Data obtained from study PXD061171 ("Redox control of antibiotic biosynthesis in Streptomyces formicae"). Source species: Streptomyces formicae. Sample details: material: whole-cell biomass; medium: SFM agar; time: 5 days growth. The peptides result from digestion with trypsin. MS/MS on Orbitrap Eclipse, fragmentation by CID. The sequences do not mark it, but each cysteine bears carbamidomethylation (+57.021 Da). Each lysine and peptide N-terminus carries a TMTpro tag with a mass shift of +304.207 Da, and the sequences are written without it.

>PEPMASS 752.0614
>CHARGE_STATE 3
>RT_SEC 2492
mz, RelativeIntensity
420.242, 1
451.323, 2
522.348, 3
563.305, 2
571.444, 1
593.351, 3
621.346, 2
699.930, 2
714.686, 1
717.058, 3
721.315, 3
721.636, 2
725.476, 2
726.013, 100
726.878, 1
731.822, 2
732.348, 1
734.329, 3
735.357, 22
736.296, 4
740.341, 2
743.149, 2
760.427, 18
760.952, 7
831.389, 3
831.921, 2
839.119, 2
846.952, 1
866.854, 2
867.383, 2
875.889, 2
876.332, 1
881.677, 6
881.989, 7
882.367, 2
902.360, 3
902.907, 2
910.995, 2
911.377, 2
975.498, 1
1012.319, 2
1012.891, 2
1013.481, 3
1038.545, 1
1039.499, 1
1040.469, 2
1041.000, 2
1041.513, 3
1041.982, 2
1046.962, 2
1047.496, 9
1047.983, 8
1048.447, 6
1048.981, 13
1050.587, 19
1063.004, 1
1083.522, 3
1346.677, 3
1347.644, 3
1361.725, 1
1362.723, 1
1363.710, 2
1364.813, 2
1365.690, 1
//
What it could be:
  EEGDLRENGGYHAAK: 90%
PTMs: only the fixed ones | Theoretical neutral mass: 2253.1635 Da | Precursor error: -0.5 ppm | Explained intensity: 14% | Bond coverage: 4 of 14 | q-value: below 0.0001 | Source protein: Transcription elongation factor GreA (greA, A0A291QE87) | Organism: Streptomyces formicae | Observed mass: 2253.162 Da | Residues whose order the peaks leave open: E1-E2, G3-D4, L5-H12
Fragment assignments: y1+ at 451.323, b2+ at 563.305, b4+ at 735.357, y11++ at 760.427, b12++ at 831.389